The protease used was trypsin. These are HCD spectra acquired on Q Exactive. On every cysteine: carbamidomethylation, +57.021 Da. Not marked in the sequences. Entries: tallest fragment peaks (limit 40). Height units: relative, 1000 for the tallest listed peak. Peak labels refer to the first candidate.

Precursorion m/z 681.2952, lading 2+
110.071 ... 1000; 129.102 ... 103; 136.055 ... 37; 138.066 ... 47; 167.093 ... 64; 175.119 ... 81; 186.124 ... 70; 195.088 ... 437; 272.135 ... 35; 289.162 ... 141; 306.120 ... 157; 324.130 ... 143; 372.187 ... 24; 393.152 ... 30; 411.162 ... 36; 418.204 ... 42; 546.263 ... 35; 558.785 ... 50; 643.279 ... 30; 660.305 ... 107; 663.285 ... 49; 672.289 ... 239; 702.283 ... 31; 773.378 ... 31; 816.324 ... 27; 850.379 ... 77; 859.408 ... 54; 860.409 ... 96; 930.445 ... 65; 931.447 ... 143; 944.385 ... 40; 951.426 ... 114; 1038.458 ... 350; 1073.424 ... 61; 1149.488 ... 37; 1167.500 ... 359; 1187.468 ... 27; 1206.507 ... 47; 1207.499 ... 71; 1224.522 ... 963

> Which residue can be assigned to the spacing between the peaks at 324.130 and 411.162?
The peaks are 87.032 apart, matching serine (S) with residue mass 87.032.

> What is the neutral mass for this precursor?
1360.576 Da, calculated as (m/z − 1.00728) × 2.

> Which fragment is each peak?
175.119 (y1 +R); 289.162 (y2 +N); 418.204 (y3 +E); 546.263 (y4 +Q); 660.305 (y5 +N); 850.379 (y6 +W(kyn)); 951.426 (y7 +T); 1038.458 (y8 +S); 1167.500 (y9 +E); 1224.522 (y10 +G); 195.088 (b2 +HG); 324.130 (b3 +E); 411.162 (b4 +S); 702.283 (b6 +TW(kyn)); 816.324 (b7 +N); 944.385 (b8 +Q); 1073.424 (b9 +E); 1187.468 (b10 +N); 272.135 (y2-NH3); 643.279 (y5-NH3); 1149.488 (y9-H2O); 1206.507 (y10-H2O); 1207.499 (y10-NH3); 306.120 (b3-H2O); 393.152 (b4-H2O); 167.093 (a2); 672.289 (precursor-H2O++); 110.071 (immonium H)

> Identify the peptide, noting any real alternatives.
  HGESTW(kyn)NQENR - high

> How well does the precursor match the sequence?
The theoretical value, m/z 681.2951, yields a relative error of +0.2 ppm.

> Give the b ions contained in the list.
b2, b3, b4, b6, b7, b8, b9 and b10.

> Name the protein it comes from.
Phosphoglycerate mutase 2 (PGAM2, P15259), residues 11 to 21.

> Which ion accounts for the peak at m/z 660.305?
Assignment for m/z 660.305: y5, i.e. the last 5 residues (NQENR), charge 1+.